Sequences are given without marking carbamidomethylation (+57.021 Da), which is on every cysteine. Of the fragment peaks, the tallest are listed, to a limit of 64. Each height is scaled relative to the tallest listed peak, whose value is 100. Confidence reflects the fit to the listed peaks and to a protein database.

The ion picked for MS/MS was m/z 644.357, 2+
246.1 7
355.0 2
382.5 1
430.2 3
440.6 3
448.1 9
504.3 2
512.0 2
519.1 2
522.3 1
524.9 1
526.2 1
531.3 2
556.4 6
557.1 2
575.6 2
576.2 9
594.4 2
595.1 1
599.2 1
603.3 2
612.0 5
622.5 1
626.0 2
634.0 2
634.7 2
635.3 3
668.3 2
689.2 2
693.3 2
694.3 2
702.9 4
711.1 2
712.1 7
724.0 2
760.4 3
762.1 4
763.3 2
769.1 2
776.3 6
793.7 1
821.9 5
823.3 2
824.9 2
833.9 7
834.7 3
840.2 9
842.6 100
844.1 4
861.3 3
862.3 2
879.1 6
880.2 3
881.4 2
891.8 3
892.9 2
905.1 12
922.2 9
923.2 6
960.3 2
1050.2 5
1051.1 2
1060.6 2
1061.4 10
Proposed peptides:
1. IIGVESLGAPGM(+15.99)K 99%
Calculated mass: 1286.6904 Da
Matched intensity: 23%
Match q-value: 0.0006
Protein match: L-threonine dehydratase (ilvA, A0A2T5IKX1)
Position in protein: 209-221
Peak assignments:
246.1 7 = ?
355.0 2 = a4
382.5 1 = ?
430.2 3 = ?
440.6 3 = ?
448.1 9 = y4
504.3 2 = ?
512.0 2 = b5
519.1 2 = y5
522.3 1 = ?
524.9 1 = ?
526.2 1 = ?
531.3 2 = y11(2+)
556.4 6 = ?
557.1 2 = ?
575.6 2 = ?
576.2 9 = y6
594.4 2 = ?
595.1 1 = ?
599.2 1 = ?
603.3 2 = ?
612.0 5 = ?
622.5 1 = ?
626.0 2 = ?
634.0 2 = ?
634.7 2 = ?
635.3 3 = prec-18(2+)
668.3 2 = ?
689.2 2 = ?
693.3 2 = ?
694.3 2 = b7-18
702.9 4 = ?
711.1 2 = ?
712.1 7 = ?
724.0 2 = ?
760.4 3 = ?
762.1 4 = ?
763.3 2 = ?
769.1 2 = b8
776.3 6 = y8
793.7 1 = ?
821.9 5 = ?
823.3 2 = ?
824.9 2 = ?
833.9 7 = ?
834.7 3 = ?
840.2 9 = b9
842.6 100 = ?
844.1 4 = ?
861.3 3 = ?
862.3 2 = ?
879.1 6 = ?
880.2 3 = ?
881.4 2 = ?
891.8 3 = ?
892.9 2 = ?
905.1 12 = y9
922.2 9 = ?
923.2 6 = ?
960.3 2 = ?
1050.2 5 = ?
1051.1 2 = ?
1060.6 2 = ?
1061.4 10 = y11

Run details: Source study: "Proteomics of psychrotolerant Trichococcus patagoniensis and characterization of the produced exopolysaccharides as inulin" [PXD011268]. The sample comes from Trichococcus patagoniensis. Conditions of this sample: strain: DSM 18806T; material: cells; treatment: growth at 0 °C; extract: French press lysate, in-gel tryptic digest; fraction: gel slice c. Protease for the digest: trypsin. Instrument = LTQ Orbitrap; fragmentation = CID. The fragment scans are low resolution (about ±0.5 m/z).